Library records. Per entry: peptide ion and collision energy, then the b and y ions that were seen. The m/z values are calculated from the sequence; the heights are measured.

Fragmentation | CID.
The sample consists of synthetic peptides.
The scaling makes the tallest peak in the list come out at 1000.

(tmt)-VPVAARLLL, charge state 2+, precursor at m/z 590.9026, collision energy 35
329.239 350 b1
412.271 100 b6^2
468.813 40 b7^2
525.360 120 b3
596.397 30 b4
656.445 20 y6
667.434 20 b5
755.514 10 y7
852.567 1000 y8

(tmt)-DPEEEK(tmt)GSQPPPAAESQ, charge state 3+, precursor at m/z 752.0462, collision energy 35
593.821 30 b6^2
665.848 50 b8^2
699.331 20 y7
729.877 1000 b9^2
778.404 60 b10^2
796.384 370 y8
826.930 10 b11^2
910.975 60 b13^2
924.442 30 y9
946.494 90 b14^2
1011.474 110 y10
1054.531 70 b16^2
1068.496 10 y11

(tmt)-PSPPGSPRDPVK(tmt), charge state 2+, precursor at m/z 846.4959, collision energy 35
376.276 160 y1
414.255 160 b2
475.344 10 y2
560.801 90 b9^2
572.397 940 y3
639.872 160 y10^2
658.862 40 b11^2
665.382 30 b5
683.388 20 y11^2
687.424 30 y4
752.414 60 b6
940.578 70 y6
1005.568 50 b8
1027.610 20 y7
1084.631 20 y8
1120.595 1000 b9
1181.684 60 y9
1278.737 300 y10
1316.716 50 b11
1365.769 30 y11

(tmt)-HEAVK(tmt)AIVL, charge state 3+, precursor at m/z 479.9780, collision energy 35
231.170 80 y2
284.158 20 b3^2
333.692 10 b4^2
436.313 1000 y6^2
512.321 70 b5^2
547.840 170 b6^2
604.382 690 b7^2
653.916 110 b8^2

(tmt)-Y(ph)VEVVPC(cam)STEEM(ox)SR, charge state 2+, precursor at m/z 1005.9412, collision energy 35
409.186 10 y3
473.200 60 b1
538.229 20 y4
572.268 40 b2
667.272 10 y5
701.311 130 b3
720.311 20 y12^2
768.319 10 y6
800.379 300 b4
855.351 40 y7
899.448 1000 b5
996.500 120 b6
1112.435 790 y9
1156.531 20 b7
1211.503 130 y10
1310.572 40 y11
1439.614 30 y12
1473.653 20 b10
1538.682 30 y13
1602.696 30 b11

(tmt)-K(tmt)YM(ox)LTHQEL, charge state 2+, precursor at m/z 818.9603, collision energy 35
526.262 167 y4
587.428 83 b1
624.862 333 b6^2
627.310 83 y5
688.892 1000 b7^2
740.394 167 y6
753.413 833 b8^2
1010.611 83 b4
1111.659 250 b5
1248.718 83 b6

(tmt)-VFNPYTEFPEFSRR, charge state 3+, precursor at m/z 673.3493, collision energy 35
283.164 120 y4^2
329.239 110 b1
331.220 10 y2
347.685 20 y5^2
396.212 270 y6^2
418.252 20 y3
469.746 900 y7^2
476.307 240 b2
534.267 50 y8^2
565.320 70 y4
584.791 60 y9^2
590.350 1000 b3
687.403 30 b4
694.363 50 y5
714.849 110 y11^2
771.870 100 y12^2
791.416 300 y6
845.405 420 y13^2
850.466 140 b5
922.464 510 b13^2
938.484 60 y7
951.514 80 b6
1067.527 20 y8
1080.556 390 b7
1168.575 40 y9
1227.625 90 b8
1453.720 40 b10

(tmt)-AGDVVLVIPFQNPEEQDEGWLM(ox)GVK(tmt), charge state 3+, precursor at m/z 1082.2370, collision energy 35
376.276 160 y1
473.256 20 b3
475.344 40 y2
489.786 20 y6^2
532.366 70 y3
572.324 40 b4
671.393 90 b5
679.401 120 y4
768.882 20 y11^2
784.477 70 b6
792.485 120 y5
833.403 20 y12^2
881.930 160 y13^2
883.545 520 b7
938.951 140 y14^2
978.564 100 y6
996.629 1000 b8
1002.980 50 y15^2
1035.586 120 y7
1093.682 20 b9
1125.041 630 y17^2
1164.628 50 y8
1181.583 390 y18^2
1240.750 50 b10
1279.655 70 y9
1287.659 50 y20^2
1337.193 20 y21^2
1368.809 120 b11
1386.728 20 y22^2
1407.714 40 y10
1444.241 30 y23^2
1482.852 150 b12
1536.757 20 y11
1708.947 20 b14
1762.852 50 y13
1837.990 20 b15